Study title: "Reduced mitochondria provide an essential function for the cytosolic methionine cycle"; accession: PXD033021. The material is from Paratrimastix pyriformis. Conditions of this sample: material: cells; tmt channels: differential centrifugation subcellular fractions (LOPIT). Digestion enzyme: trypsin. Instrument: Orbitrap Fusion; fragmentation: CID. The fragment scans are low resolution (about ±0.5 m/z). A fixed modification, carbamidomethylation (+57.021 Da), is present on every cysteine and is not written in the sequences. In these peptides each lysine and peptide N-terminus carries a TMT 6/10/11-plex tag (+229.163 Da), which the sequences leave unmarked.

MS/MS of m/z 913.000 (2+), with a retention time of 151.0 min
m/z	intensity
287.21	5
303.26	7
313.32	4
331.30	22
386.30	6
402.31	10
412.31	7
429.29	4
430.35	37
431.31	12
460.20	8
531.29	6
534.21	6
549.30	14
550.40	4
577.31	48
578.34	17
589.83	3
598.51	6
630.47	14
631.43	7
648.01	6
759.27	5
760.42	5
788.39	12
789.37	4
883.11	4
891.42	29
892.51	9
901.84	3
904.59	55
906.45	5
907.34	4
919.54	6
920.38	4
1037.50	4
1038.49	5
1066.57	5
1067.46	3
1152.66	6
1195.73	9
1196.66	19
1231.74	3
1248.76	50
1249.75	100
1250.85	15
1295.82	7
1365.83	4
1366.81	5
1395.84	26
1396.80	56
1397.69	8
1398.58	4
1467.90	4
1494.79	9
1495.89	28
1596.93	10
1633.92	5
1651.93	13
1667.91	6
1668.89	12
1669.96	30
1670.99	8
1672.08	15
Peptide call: TVFPNMFEVATALR
Estimated confidence: almost certain
Theoretical neutral mass: 1823.9807 Da | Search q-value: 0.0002 | Source protein: Eukaryotic translation initiation factor 5 (PAPYR_3947, A0ABQ8UN48) | Location: 1071-1084 | Organism: Paratrimastix pyriformis | Precursor neutral mass: 1823.985 Da | Order not shown by the fragments: P4-N5, T11-R14
Annotation: 1248.76 -> y11; 577.31 -> b3; 430.35 -> b2; 891.42 -> a6; 1395.84 -> y12; 331.30 -> b1; 578.34 -> b3 iso1; 630.47 -> y6; 549.30 -> a3; 788.39 -> b5; 431.31 -> b2 iso1; 402.31 -> a2; 1195.73 -> b8; 1494.79 -> y13; 460.20 -> y4; 303.26 -> a1; 412.31 -> b2-H2O; 631.43 -> y6 iso1; 531.29 -> y5; 919.54 -> b6; 760.42 -> a5; 906.45 -> y8; 1066.57 -> b7; 1633.92 -> b13-NH3; 1365.83 -> b10; 920.38 -> b6 iso1; 1037.50 -> y9; 789.37 -> b5 iso1; 1231.74 -> y11-NH3; 1067.46 -> b7 iso1